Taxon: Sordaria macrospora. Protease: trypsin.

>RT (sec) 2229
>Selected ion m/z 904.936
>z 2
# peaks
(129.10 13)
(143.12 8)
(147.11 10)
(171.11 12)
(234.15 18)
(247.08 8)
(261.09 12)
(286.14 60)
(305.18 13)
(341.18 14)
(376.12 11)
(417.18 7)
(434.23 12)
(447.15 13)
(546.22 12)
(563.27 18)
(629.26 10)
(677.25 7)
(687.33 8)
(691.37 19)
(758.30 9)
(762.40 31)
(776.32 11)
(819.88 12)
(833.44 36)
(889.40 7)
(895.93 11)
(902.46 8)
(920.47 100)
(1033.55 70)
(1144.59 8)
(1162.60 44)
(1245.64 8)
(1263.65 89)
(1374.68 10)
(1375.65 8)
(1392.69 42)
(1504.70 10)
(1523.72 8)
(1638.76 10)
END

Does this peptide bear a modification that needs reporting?
No.

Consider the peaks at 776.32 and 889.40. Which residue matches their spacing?
The step is 113.08; leucine or isoleucine (L/I) has residue mass 113.08 and matches it.

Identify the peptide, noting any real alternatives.
VADMETELSAAKEEASK
Match probability: 0.99
Other candidates: none close

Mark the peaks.
147.11 y1 +K, 234.15 y2 +S, 305.18 y3 +A, 434.23 y4 +E, 563.27 y5 +E, 691.37 y6 +K, 762.40 y7 +A, 833.44 y8 +A, 920.47 y9 +S, 1033.55 y10 +L, 1162.60 y11 +E, 1263.65 y12 +T, 1392.69 y13 +E, 1523.72 y14 +M, 1638.76 y15 +D, 819.88 y15²⁺, 171.11 b2 +VA, 286.14 b3 +D, 417.18 b4 +M, 546.22 b5 +E, 776.32 b7 +TE, 889.40 b8 +L, 1375.65 b13, 1504.70 b14 +E, 129.10 y1-H2O, 902.46 y9-H2O, 1144.59 y11-H2O, 1245.64 y12-H2O, 1374.68 y13-H2O, 629.26 b6-H2O, 758.30 b7-H2O, 143.12 a2, 895.93 p-H2O²⁺, 247.08 internal-DM, 261.09 internal-ME, 376.12 internal-DME, 447.15 internal-ADME

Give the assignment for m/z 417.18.
m/z 417.18: b4, the first 4 residues (VADM), charge 1+.

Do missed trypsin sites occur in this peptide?
Missed cleavages: 1; C-terminal to K12.